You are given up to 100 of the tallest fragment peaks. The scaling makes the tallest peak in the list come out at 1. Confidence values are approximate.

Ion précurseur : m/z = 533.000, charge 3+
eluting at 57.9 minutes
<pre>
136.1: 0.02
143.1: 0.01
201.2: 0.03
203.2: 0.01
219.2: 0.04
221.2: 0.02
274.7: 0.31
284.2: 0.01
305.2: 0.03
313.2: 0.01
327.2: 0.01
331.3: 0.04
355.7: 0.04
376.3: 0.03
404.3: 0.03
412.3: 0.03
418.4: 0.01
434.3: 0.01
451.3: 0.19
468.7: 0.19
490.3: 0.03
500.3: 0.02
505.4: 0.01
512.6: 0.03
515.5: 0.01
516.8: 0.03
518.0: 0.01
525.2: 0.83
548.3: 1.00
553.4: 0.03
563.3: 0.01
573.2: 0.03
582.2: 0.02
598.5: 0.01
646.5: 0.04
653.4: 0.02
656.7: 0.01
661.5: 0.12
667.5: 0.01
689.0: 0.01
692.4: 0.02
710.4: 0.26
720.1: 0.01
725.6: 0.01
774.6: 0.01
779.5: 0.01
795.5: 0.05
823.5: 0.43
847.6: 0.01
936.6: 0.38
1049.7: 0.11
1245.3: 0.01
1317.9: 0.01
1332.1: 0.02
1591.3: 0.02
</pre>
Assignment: (+304.21)-AGGYGLIIPK(+304.21)
Confidence: 0.99
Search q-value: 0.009
Precursor neutral mass: 1595.978 Da
Order taken from the database: none
Fragment ions: 451.3 -> y1 +K(+304.21); 548.3 -> y2 +P; 274.7 -> y2(2+); 661.5 -> y3 +I; 331.3 -> y3(2+); 376.3 -> b1 +(+304.21)-A; 490.3 -> b3 +GG; 653.4 -> b4 +Y; 710.4 -> b5 +G; 355.7 -> b5(2+); 823.5 -> b6 +L; 412.3 -> b6(2+); 936.6 -> b7 +I; 468.7 -> b7(2+); 1049.7 -> b8 +I; 525.2 -> b8(2+); 692.4 -> b5-H2O; 795.5 -> a6; 136.1 -> imm(Y)

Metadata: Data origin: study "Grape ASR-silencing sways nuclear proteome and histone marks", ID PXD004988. The material is from Vitis vinifera. Sample details: strain: 41B embryogenic cell line; material: nuclei of embryogenic suspension cells; medium: half-strength MS medium with glycerol, maltose and naphthoxyacetic acid; extract: NaCl fraction (nucleosolic proteins); itraq mix: wild type (4 channels) and VvMSA-RNAi (4 channels). Digestion of the proteins employed trypsin. Instrument | LTQ Orbitrap Velos. MS2 resolution: low (0.5 m/z tolerance).